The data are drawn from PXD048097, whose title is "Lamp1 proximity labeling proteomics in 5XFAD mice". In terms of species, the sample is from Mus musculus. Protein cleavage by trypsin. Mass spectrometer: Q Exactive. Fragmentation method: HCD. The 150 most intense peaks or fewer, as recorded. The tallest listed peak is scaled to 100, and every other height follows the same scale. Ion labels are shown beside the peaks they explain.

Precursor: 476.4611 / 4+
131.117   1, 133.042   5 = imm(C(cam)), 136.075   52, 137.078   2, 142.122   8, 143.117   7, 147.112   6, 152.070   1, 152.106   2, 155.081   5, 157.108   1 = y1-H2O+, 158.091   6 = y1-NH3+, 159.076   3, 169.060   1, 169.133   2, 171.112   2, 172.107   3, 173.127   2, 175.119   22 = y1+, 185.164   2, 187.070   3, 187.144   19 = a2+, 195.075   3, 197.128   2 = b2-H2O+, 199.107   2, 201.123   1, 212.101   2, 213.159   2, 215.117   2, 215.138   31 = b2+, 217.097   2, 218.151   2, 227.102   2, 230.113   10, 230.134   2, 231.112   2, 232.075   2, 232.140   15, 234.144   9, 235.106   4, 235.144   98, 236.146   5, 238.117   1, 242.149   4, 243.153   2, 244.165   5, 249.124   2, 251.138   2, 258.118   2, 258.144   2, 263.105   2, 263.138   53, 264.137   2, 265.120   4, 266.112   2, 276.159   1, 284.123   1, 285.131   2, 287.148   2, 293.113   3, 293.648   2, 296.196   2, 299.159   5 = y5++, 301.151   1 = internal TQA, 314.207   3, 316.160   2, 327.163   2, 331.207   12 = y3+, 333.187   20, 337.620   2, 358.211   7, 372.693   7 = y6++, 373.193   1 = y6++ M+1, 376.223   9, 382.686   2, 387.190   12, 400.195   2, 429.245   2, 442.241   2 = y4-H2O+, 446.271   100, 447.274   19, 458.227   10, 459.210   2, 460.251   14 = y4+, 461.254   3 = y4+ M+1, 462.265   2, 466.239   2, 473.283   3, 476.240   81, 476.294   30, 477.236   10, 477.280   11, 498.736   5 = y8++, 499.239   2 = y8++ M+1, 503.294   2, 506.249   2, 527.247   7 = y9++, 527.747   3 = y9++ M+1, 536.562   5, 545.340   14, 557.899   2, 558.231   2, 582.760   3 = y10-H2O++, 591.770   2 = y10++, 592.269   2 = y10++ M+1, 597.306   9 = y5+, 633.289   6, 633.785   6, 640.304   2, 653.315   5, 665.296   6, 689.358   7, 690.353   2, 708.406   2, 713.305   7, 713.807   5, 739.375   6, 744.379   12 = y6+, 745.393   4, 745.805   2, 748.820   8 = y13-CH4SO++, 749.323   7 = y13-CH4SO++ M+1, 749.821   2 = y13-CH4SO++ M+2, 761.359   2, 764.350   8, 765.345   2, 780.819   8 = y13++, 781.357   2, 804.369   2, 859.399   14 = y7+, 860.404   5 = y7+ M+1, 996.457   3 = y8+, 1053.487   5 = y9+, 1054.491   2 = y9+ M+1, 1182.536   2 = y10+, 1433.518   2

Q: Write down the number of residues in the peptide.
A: Residue count: 16.

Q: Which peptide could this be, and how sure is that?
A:
* ITQAC(cam)M(ox)EGHDFHEGVR | 99%

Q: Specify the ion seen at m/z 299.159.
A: The peak at m/z 299.159 is the ion y5++, which here means the last 5 residues (HEGVR), charge 2+.